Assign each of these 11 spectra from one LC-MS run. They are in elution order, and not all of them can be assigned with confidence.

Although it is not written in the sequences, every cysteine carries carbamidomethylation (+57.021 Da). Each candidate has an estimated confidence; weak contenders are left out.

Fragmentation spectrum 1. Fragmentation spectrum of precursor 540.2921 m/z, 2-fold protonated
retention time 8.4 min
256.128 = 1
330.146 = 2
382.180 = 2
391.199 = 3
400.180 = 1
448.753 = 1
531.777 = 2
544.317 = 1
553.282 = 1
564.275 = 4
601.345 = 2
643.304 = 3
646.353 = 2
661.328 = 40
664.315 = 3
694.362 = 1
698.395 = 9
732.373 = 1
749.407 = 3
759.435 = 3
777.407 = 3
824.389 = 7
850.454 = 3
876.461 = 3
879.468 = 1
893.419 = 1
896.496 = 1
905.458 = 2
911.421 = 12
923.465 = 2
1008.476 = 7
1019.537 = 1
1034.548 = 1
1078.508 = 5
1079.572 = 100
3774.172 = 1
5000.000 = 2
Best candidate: [Gln->pyro-Glu]-QNRPGQIQR
Confidence in the match: 90%
Backbone bonds with an ion: 6 of 8
Explained peaks: 544.317 y4 | 601.345 y5 | 698.395 y6 | 382.180 b3 | 664.315 b6 | 777.407 b7 | 905.458 b8 | 749.407 a7 | 531.777 precursor-NH3 2+ | 1079.572 precursor

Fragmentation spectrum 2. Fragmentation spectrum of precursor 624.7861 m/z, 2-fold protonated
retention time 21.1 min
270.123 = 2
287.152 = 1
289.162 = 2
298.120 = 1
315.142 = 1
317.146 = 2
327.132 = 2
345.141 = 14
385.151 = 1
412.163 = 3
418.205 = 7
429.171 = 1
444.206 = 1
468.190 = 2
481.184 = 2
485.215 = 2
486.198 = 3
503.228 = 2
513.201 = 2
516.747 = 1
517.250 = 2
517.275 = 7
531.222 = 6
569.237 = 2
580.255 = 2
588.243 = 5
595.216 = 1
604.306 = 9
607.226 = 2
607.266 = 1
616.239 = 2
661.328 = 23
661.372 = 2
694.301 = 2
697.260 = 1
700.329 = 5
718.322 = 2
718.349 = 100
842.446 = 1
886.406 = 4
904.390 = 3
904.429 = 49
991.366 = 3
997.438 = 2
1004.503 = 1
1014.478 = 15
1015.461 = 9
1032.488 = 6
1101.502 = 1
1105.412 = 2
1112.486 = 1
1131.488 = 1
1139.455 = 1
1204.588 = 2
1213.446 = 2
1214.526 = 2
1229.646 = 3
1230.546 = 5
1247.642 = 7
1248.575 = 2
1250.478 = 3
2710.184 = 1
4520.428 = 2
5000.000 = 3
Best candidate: TDQWGGSVENR
Confidence in the match: 99%
Backbone bonds with an ion: 8 of 10
Explained peaks: 289.162 y2 | 418.205 y3 | 517.275 y4 | 604.306 y5 | 661.328 y6 | 718.349 y7 | 904.429 y8 | 1032.488 y9 | 516.747 y9 2+ | 345.141 b3 | 531.222 b4 | 588.243 b5 | 444.206 y8-NH3 2+ | 1014.478 y9-H2O | 1015.461 y9-NH3 | 327.132 b3-H2O | 317.146 a3 | 503.228 a4

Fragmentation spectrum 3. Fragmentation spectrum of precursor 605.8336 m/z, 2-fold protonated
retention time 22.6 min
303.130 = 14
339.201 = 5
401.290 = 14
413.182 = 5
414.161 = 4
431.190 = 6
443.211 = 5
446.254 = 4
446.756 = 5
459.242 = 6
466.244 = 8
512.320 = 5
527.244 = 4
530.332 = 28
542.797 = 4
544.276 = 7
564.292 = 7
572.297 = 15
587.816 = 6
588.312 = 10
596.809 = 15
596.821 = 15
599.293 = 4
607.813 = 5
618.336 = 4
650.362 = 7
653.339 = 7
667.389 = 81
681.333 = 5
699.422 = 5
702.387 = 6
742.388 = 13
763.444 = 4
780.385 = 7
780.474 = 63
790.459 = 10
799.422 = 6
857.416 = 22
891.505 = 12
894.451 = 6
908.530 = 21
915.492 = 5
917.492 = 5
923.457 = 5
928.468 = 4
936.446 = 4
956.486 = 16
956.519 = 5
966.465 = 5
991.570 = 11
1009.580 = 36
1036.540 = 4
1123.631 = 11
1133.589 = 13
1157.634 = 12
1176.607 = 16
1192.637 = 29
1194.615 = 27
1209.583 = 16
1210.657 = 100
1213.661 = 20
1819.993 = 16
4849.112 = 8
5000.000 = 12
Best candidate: SNTQLHELIR
Confidence in the match: 99%
Backbone bonds with an ion: 9 of 9
Explained peaks: 401.290 y3 | 530.332 y4 | 667.389 y5 | 780.474 y6 | 908.530 y7 | 1009.580 y8 | 1123.631 y9 | 303.130 b3 | 431.190 b4 | 544.276 b5 | 681.333 b6 | 923.457 b8 | 1036.540 b9 | 512.320 y4-H2O | 650.362 y5-NH3 | 763.444 y6-NH3 | 891.505 y7-NH3 | 446.254 y7-NH3 2+ | 991.570 y8-H2O | 413.182 b4-H2O | 414.161 b4-NH3 | 527.244 b5-NH3 | 653.339 a6 | 596.821 precursor-H2O 2+ | 1210.657 precursor

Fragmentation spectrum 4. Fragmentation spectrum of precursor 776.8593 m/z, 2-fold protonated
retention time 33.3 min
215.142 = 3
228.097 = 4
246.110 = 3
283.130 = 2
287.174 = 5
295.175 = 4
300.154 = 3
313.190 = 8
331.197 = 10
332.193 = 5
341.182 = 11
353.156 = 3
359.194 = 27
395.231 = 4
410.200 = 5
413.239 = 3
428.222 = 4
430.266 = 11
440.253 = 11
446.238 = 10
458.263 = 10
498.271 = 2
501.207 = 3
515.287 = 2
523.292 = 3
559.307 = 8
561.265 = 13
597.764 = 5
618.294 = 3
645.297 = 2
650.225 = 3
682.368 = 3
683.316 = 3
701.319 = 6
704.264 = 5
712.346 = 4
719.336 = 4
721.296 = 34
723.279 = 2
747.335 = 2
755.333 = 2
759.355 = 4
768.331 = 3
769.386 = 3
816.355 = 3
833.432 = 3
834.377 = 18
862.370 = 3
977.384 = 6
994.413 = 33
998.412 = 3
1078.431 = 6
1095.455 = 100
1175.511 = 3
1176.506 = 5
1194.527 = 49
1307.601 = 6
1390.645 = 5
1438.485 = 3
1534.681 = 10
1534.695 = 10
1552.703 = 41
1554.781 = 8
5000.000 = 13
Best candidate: GSTIVTCICDNGQK
Confidence in the match: 99%
Backbone bonds with an ion: 9 of 13
Explained peaks: 332.193 y3 | 446.238 y4 | 561.265 y5 | 721.296 y6 | 834.377 y7 | 994.413 y8 | 1095.455 y9 | 1194.527 y10 | 597.764 y10 2+ | 1307.601 y11 | 246.110 b3 | 359.194 b4 | 458.263 b5 | 559.307 b6 | 719.336 b7 | 704.264 y6-NH3 | 977.384 y8-NH3 | 1078.431 y9-NH3 | 1176.506 y10-H2O | 645.297 y11-H2O 2+ | 1390.645 y12-H2O | 228.097 b3-H2O | 341.182 b4-H2O | 440.253 b5-H2O | 331.197 a4 | 430.266 a5 | 1552.703 precursor

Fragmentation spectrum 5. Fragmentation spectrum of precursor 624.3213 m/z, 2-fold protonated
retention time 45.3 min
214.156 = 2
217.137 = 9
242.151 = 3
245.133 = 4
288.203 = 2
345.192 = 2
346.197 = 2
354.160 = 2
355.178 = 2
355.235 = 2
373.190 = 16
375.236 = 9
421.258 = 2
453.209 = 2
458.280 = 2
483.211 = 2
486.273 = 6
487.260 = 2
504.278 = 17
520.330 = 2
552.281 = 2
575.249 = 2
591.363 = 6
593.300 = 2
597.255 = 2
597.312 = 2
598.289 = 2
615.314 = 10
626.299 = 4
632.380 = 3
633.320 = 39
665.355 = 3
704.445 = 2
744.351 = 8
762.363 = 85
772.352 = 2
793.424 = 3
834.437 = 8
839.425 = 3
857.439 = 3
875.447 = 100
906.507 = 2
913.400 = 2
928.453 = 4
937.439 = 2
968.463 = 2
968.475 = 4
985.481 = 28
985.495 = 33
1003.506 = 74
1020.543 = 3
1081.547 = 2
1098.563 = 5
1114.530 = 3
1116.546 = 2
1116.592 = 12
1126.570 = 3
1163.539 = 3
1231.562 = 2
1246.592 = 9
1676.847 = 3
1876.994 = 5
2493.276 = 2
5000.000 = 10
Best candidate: MLQLEEESIR
Confidence in the match: 99%
Backbone bonds with an ion: 8 of 9
Explained peaks: 288.203 y2 | 375.236 y3 | 504.278 y4 | 633.320 y5 | 762.363 y6 | 875.447 y7 | 1003.506 y8 | 1116.592 y9 | 245.133 b2 | 373.190 b3 | 486.273 b4 | 615.314 b5 | 857.439 y7-H2O | 985.495 y8-H2O | 355.178 b3-H2O | 597.312 b5-H2O | 598.289 b5-NH3 | 217.137 a2 | 345.192 a3 | 458.280 a4 | 214.156 internal LQ-CO | 242.151 internal LQ | 355.235 internal LQL

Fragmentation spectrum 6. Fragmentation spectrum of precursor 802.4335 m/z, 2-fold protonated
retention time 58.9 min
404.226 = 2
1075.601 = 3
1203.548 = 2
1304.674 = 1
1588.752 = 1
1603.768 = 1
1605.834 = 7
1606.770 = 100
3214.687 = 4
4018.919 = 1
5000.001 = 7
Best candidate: EGQTISNEVISLSVK
Confidence in the match: 60%
Explained peaks: 1075.601 y10

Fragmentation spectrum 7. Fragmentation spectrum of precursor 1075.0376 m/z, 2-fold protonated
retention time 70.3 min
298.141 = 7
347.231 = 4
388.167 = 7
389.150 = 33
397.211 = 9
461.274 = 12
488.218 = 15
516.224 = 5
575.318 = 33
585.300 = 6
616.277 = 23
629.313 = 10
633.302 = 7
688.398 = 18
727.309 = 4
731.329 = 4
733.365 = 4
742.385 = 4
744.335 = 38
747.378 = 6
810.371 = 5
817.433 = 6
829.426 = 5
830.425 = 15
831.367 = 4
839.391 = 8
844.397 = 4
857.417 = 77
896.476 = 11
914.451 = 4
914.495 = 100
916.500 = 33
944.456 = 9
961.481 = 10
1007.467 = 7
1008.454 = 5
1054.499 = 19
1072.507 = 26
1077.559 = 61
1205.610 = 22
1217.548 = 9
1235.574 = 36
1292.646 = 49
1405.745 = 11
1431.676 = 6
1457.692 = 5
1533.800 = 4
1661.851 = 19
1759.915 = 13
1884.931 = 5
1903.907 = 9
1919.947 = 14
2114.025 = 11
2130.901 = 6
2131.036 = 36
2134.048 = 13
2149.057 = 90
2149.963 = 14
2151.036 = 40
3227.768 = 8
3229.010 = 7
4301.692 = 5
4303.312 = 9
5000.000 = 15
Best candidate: DICVQQLSQYPEINNSIK
Confidence in the match: 99%
Backbone bonds with an ion: 13 of 17
Explained peaks: 347.231 y3 | 461.274 y4 | 575.318 y5 | 688.398 y6 | 817.433 y7 | 914.495 y8 | 1077.559 y9 | 1205.610 y10 | 1292.646 y11 | 1405.745 y12 | 1533.800 y13 | 1661.851 y14 | 389.150 b3 | 488.218 b4 | 616.277 b5 | 744.335 b6 | 857.417 b7 | 944.456 b8 | 1072.507 b9 | 1235.574 b10 | 896.476 y8-H2O | 1903.907 y16-NH3 | 727.309 b6-NH3 | 1054.499 b9-H2O | 1217.548 b10-H2O | 829.426 a7 | 2149.057 precursor | 388.167 internal CVQ | 516.224 internal CVQQ

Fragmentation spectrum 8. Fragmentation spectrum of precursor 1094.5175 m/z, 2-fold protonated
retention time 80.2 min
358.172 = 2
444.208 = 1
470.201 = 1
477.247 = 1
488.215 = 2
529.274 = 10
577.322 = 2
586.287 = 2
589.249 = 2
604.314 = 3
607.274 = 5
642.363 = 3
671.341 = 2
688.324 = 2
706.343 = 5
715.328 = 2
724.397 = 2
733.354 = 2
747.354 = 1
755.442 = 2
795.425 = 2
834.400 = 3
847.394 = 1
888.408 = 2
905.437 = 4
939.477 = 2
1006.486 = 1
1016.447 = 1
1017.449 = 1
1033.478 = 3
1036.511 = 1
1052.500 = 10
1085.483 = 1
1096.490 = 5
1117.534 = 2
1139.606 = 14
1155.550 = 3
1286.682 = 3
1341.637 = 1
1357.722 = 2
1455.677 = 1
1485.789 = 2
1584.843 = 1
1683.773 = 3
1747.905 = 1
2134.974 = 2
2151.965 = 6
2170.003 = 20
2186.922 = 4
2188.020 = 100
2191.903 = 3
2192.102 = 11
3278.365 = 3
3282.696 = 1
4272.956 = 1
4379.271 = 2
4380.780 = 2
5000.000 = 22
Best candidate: QGATFVENWTDGSAFTDITK
Confidence in the match: 90%
Backbone bonds with an ion: 10 of 19
Explained peaks: 577.322 y5 | 724.397 y6 | 795.425 y7 | 939.477 y9 | 1155.550 y11 | 1341.637 y12 | 1455.677 y13 | 1683.773 y15 | 358.172 b4 | 604.314 b6 | 733.354 b7 | 847.394 b8 | 1033.478 b9 | 1036.511 y10-H2O | 488.215 b5-NH3 | 1016.447 b9-NH3 | 2188.020 precursor | 1017.449 b9-NH3 iso1

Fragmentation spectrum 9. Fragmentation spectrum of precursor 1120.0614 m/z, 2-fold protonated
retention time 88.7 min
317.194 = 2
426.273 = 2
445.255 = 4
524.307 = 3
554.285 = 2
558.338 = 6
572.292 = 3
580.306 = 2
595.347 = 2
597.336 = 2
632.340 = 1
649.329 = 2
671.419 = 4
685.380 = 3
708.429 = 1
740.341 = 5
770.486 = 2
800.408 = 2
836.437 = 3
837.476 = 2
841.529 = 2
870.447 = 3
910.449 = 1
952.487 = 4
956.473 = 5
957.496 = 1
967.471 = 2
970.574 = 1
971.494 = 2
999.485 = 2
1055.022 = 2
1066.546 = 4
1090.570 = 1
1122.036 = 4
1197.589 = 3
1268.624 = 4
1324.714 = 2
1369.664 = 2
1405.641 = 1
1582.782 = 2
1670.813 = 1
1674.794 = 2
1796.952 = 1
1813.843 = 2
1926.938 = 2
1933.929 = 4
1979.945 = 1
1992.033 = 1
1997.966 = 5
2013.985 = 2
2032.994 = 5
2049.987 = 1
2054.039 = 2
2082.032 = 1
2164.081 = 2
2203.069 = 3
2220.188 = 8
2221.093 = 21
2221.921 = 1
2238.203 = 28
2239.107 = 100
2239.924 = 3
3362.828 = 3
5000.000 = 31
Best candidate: QLALGNCLTAMNDELATLYK
Confidence in the match: 99%
Backbone bonds with an ion: 13 of 19
Explained peaks: 524.307 y4 | 595.347 y5 | 708.429 y6 | 837.476 y7 | 952.487 y8 | 1066.546 y9 | 1197.589 y10 | 1268.624 y11 | 1369.664 y12 | 1813.843 y16 | 1926.938 y17 | 1997.966 y18 | 999.485 y18 2+ | 426.273 b4 | 597.336 b6 | 870.447 b8 | 971.494 b9 | 1979.945 y18-H2O | 580.306 b6-NH3 | 740.341 b7-NH3 | 2239.107 precursor

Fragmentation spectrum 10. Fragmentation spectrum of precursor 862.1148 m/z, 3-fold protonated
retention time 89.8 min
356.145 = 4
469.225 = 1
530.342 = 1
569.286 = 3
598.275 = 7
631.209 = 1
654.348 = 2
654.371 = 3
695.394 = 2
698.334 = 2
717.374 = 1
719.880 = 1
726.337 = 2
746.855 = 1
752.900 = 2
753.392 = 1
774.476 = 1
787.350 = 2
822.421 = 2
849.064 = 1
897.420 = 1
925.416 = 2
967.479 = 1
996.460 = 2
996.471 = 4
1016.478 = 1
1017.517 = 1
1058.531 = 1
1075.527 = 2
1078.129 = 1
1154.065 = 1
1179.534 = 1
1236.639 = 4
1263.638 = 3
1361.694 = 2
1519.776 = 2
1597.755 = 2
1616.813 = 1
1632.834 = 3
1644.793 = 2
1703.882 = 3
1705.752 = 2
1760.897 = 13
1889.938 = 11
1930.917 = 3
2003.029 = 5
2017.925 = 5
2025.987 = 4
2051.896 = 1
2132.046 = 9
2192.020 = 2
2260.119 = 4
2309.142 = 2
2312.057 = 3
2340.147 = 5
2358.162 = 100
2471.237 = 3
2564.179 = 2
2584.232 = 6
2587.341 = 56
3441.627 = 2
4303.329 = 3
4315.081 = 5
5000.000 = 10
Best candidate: LLPEEIEGAQAAVFNEIDDLKNR
Confidence in the match: 99%
Backbone bonds with an ion: 12 of 22
Explained peaks: 530.342 y4 | 1263.638 y10 | 717.374 y12 2+ | 752.900 y13 2+ | 1632.834 y14 | 1703.882 y15 | 1760.897 y16 | 1889.938 y17 | 2003.029 y18 | 2132.046 y19 | 2358.162 y21 | 2471.237 y22 | 695.394 b6 | 2340.147 y21-H2O | 356.145 internal PEE | 598.275 internal PEEIE

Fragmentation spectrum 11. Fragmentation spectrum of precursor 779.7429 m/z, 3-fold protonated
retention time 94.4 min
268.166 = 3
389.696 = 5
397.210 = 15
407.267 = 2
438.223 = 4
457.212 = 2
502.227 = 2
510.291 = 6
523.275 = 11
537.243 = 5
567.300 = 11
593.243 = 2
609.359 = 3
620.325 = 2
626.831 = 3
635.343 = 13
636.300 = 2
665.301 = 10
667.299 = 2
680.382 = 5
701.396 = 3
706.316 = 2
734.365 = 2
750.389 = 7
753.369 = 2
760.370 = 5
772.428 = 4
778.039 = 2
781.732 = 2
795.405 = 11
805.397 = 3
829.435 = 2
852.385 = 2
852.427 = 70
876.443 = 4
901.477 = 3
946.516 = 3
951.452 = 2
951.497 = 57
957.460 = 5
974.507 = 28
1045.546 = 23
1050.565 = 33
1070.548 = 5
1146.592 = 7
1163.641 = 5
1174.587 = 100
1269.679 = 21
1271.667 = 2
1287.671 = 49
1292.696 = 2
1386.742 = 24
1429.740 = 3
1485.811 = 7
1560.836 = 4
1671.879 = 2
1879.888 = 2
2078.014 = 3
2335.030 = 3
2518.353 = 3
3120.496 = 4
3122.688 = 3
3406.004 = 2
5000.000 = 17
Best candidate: DGHIQQIPVADLVVGDLCFIK
Confidence in the match: 90%
Backbone bonds with an ion: 8 of 20
Explained peaks: 407.267 y3 | 567.300 y4 | 680.382 y5 | 795.405 y6 | 852.427 y7 | 951.497 y8 | 1050.565 y9 | 1163.641 y10 | 1174.587 b11 | 1287.671 b12 | 1386.742 b13 | 1485.811 b14 | 829.435 b16 2+ | 389.696 y6-NH3 2+ | 1146.592 a11 | 268.166 internal PVA

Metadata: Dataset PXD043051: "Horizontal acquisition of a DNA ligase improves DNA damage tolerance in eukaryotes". The sample was prepared from Adineta vaga. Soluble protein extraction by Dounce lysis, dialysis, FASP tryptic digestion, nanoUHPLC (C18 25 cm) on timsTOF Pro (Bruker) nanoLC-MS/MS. Conditions of this sample: material: whole animal soluble protein extract. Digestion: trypsin. The instrument in this experiment was timsTOF Pro.